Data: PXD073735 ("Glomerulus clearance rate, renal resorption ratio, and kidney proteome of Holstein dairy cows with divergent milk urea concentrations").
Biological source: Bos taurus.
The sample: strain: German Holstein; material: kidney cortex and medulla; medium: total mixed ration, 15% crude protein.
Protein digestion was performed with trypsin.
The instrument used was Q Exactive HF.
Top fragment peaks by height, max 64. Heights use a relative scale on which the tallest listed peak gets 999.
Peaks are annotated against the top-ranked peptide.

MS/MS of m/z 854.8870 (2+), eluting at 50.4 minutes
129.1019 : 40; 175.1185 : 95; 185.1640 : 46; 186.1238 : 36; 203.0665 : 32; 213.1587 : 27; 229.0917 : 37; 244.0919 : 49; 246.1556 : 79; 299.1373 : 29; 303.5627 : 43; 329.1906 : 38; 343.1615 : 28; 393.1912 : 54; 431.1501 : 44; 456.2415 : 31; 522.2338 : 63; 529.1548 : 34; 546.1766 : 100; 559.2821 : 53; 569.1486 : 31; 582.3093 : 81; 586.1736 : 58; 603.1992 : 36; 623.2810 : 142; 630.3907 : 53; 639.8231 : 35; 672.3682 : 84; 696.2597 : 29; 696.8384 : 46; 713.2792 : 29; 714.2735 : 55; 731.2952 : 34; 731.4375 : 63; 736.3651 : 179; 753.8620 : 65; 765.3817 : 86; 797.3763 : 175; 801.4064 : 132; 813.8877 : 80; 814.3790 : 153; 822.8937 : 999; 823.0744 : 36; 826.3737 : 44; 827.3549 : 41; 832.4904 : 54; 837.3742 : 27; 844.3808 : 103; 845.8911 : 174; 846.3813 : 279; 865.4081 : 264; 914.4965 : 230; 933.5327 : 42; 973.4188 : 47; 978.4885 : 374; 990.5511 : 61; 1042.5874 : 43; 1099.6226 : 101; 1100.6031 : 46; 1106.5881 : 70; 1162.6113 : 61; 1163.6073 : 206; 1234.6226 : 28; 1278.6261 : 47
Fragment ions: 175.1185 -> y1 +R; 246.1556 -> y2 +A; 393.1912 -> y3 +M(+15.99); 522.2338 -> y4 +E; 623.2810 -> y5 +T; 736.3651 -> y6 +L; 865.4081 -> y7 +E; 978.4885 -> y8 +L; 1106.5881 -> y9 +K; 1163.6073 -> y10 +G; 582.3093 -> y10++; 1278.6261 -> y11 +D; 639.8231 -> y11++; 696.8384 -> y12++ +N; 753.8620 -> y13++ +N; 797.3763 -> y14++ +S; 203.0665 -> b2 +DS; 431.1501 -> b4 +NN; 546.1766 -> b5 +D; 603.1992 -> b6 +G; 731.2952 -> b7 +K; 844.3808 -> b8 +L; 973.4188 -> b9 +E; 329.1906 -> y3-CH4SO; 559.2821 -> y5-CH4SO; 672.3682 -> y6-CH4SO; 801.4064 -> y7-CH4SO; 914.4965 -> y8-CH4SO; 1042.5874 -> y9-CH4SO; 765.3817 -> y14-CH4SO++; 529.1548 -> b5-NH3; 586.1736 -> b6-NH3; 713.2792 -> b7-H2O; 714.2735 -> b7-NH3; 826.3737 -> b8-H2O; 827.3549 -> b8-NH3; 822.8937 -> prec-CH4SO++; 845.8911 -> prec-H2O++; 846.3813 -> prec-NH3++; 186.1238 -> int. GK; 229.0917 -> int. NN
Putative peptide: DSNNDGKLELTEM(+15.99)AR, probability 0.90
Modifications: oxidation on M13 | Elemental formula: C67H113N21O29S | Monoisotopic mass: 1707.7734 Da | Cleavages seen: 14 of 14 | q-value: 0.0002 | From protein: Calbindin (CALB1, P04467) | Location: 155-169 | Measured neutral mass: 1707.759 Da | Termini: one end was not made by the enzyme | Stretches of unproven order: none